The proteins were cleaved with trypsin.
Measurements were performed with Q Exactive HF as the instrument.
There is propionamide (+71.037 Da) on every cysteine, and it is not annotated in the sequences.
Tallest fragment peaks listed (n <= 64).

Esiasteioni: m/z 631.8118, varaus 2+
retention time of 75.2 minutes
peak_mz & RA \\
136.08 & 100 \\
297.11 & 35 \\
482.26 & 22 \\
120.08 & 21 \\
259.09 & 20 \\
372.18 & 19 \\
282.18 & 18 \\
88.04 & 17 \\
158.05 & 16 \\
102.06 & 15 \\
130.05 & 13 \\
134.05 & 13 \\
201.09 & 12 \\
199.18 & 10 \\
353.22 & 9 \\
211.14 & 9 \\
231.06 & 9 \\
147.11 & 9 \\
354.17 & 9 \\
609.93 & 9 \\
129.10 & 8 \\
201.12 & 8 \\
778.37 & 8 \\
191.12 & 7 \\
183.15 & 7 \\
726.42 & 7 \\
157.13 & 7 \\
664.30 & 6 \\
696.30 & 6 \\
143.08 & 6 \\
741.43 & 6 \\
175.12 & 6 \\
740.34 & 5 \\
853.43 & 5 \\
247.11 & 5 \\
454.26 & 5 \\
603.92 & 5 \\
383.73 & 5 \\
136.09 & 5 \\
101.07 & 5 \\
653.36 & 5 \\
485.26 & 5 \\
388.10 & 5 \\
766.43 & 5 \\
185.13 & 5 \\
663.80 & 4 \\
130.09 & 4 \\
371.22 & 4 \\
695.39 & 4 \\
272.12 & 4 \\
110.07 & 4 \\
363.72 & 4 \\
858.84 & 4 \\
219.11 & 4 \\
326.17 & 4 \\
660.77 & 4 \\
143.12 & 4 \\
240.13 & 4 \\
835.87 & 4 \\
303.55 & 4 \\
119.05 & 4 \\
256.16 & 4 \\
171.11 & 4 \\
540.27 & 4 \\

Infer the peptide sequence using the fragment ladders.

Precursor m/z 631.8118 at 2+ works out to 1261.609 Da neutral mass.

y-ion ladder, read starting at the C-terminus, from H2O plus a proton (19.018):
y1 134.05: +115.03 = D
y2 297.11: +163.06 = Y
y(n) 778.37: +481.26 = residues not identified by this step
Remainder from the last y ion to MH+: 484.25 = residues not identified by this step

b series, N-terminal residue first, counted from a proton (1.007):
b2 259.09: +258.08 = tentatively E + E
b3 372.18: +113.09 = L/I
b4 485.26: +113.08 = L/I
b6 695.39: +210.13 = a gap, perhaps L/I + P
b7 766.43: +71.04 = A

Between the cleavages of b 766.43 and y 297.11, by the precursor mass: 200.08 = a gap, perhaps A + E

So far the sequence reads [258.08 Da]LL[210.13 Da]A[200.08 Da]YD, with masses in place of the unread parts. L stands for leucine or isoleucine, which have the same mass.

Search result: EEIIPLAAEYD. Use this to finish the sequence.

Gap 258.08 -> EE (258.085)
Gap 210.13 -> PL (210.137)
Gap 200.08 -> AE (200.080)
Whole peptide: calculated 1261.608 Da, measured 1261.609.

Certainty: confident
Peak identities:
134.05	y1
297.11	y2
778.37	y7
259.09	b2
372.18	b3
485.26	b4
695.39	b6
766.43	b7
354.17	b3-H2O
102.06	a1
256.16	internal LAA
272.12	internal AAE
282.18	internal PLA
353.22	internal PLAA
482.26	internal PLAAE
88.04	D immonium
136.08	Y immonium